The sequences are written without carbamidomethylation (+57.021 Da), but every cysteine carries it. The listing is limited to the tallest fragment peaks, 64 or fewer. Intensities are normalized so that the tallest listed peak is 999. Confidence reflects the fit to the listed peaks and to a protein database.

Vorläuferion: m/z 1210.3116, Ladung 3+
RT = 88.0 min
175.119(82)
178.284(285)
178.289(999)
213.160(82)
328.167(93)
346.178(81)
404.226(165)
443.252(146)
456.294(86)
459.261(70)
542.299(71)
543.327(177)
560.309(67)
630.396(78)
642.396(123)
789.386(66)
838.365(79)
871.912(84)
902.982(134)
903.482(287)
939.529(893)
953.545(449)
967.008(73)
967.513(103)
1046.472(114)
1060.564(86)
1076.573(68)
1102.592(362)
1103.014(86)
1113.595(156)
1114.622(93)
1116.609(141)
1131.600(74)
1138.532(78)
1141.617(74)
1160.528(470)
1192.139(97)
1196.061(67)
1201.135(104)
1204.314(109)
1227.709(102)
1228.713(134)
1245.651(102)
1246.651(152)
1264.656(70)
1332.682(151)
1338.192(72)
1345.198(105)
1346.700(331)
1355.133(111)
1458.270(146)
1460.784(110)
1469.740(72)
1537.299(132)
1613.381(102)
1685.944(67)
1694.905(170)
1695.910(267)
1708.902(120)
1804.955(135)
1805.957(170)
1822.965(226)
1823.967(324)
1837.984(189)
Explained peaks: 939.529 is y9 | 1102.592 is y10 | 1823.967 is b16 M+1 | 903.482 is b16-H2O²⁺ M+1 | 1695.910 is b15 M+1 | 1822.965 is b16 | 543.327 is y5 | 1694.905 is b15 | 1805.957 is b16-H2O M+1 | 1113.595 is b10-H2O | 1332.682 is y12 | 443.252 is b4 | 1804.955 is b16-H2O | 902.982 is b16-H2O²⁺ | 642.396 is y6 | 1060.564 is b9 | 456.294 is y4 | 175.119 is y1 | 213.160 is b2 | 1131.600 is b10
Candidate peptides: {"IVTEIFEEVAEAHLIQP(ox)TFITEYPAEVSPLAR": 0.35}
Observed mass: 3627.913 Da

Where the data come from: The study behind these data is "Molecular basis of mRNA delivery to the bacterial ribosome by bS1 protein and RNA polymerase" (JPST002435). Source species: Escherichia coli. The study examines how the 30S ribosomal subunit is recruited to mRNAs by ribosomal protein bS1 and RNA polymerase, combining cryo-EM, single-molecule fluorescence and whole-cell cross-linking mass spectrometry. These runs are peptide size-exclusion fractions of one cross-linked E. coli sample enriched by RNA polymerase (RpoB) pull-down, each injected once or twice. Experimental condition: fraction: peptide SEC fraction 5. The digestion used trypsin. For these measurements the instrument was Orbitrap Fusion Lumos and fragmentation was done by HCD.